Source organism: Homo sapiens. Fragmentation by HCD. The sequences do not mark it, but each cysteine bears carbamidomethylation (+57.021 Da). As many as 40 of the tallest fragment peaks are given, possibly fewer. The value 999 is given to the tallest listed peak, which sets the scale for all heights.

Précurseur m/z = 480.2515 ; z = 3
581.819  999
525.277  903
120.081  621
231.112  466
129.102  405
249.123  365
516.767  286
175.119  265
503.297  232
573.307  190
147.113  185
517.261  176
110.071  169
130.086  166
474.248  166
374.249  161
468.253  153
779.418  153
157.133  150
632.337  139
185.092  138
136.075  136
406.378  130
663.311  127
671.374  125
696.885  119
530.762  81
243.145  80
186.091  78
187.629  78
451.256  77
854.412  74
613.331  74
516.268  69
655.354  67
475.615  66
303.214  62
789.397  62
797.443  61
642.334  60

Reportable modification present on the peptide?
No, none to report.

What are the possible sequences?
EFLNRFEEAKR
Probability: 0.99

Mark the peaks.
ion	m/z
immonium F	120.08
y1	175.12
y3²⁺	187.63
y4-H2O²⁺	243.15
a2	249.12
y2	303.21
y3	374.25
y7²⁺	468.25
p-H2O³⁺	474.25
y4	503.30
y8-H2O²⁺	516.27
y8-NH3²⁺	516.77
y8²⁺	525.28
y9-NH3²⁺	573.31
y9²⁺	581.82
y5	632.34
b5-H2O	642.33
y10²⁺	655.35
b6-H2O	789.40

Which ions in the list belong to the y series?
y1, y2, y3, y4, y5, y7, y8, y9 and y10.